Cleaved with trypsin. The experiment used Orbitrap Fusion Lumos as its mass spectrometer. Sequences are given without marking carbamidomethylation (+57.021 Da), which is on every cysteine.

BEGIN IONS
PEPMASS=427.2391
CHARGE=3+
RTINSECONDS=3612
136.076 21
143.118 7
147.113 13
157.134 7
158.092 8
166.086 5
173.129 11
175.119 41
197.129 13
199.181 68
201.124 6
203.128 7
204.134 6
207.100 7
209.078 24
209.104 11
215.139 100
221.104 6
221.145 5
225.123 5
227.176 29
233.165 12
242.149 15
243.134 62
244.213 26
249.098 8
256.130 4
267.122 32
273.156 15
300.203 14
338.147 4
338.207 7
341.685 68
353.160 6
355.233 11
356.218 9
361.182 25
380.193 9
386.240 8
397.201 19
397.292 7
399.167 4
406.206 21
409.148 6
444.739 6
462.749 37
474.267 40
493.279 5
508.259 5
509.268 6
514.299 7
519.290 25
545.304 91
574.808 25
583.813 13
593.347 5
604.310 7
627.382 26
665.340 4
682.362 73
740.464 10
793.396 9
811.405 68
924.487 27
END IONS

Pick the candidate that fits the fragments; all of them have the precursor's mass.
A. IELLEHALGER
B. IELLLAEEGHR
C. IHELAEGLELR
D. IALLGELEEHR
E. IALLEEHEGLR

A; IELLEHALGER. b and y ions that find a matching peak: 15 for A, 9 for B, 4 for C, 2 for D and 3 for E.

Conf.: 99%
Annotation:
158.092: y1-NH3
175.119: y1
199.181: int. LL-CO
209.104: int. HA
215.139: a2
225.123: b2-H2O
227.176: int. LL
242.149: int. ALG
243.134: b2
273.156: y5 2+
338.147: int. EHA
338.207: b3-H2O
341.685: y6 2+
356.218: b3
361.182: y3
380.193: int. LEH
397.201: y7-H2O 2+
406.206: y7 2+
462.749: y8 2+
474.267: y4
493.279: int. LLEH
519.290: y9 2+
545.304: y5
574.808: y10-H2O 2+
583.813: y10 2+
665.340: y6-NH3
682.362: y6
793.396: y7-H2O
811.405: y7
924.487: y8